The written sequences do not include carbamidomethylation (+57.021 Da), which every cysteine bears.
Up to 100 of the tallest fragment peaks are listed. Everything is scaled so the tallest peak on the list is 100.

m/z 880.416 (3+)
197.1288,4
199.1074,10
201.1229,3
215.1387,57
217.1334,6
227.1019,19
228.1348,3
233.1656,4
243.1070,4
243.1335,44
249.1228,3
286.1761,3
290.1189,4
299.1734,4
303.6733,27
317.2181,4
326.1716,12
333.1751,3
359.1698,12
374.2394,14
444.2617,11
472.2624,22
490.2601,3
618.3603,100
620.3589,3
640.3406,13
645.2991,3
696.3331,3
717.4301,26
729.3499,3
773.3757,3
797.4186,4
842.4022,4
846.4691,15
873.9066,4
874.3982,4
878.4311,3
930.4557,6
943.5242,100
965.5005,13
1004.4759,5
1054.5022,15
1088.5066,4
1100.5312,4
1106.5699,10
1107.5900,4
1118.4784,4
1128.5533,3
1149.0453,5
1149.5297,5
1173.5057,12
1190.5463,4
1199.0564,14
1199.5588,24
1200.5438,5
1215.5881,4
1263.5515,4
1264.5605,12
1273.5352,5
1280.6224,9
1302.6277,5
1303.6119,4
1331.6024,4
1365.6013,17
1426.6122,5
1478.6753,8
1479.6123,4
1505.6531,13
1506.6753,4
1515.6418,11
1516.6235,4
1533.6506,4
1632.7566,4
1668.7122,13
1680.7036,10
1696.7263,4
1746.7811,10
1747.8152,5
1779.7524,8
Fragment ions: no assignments
Proposed sequence: no peptide assigned
Observed mass: 2638.226 Da

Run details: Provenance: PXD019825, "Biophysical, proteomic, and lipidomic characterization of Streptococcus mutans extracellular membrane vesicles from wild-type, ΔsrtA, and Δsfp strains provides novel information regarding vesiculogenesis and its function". Biological source: Streptococcus mutans serotype C. Sample details: material: cytoplasmic membrane; medium: Terleckyj defined medium; genotype: wild type. Protease: trypsin. The data come from Q Exactive HF.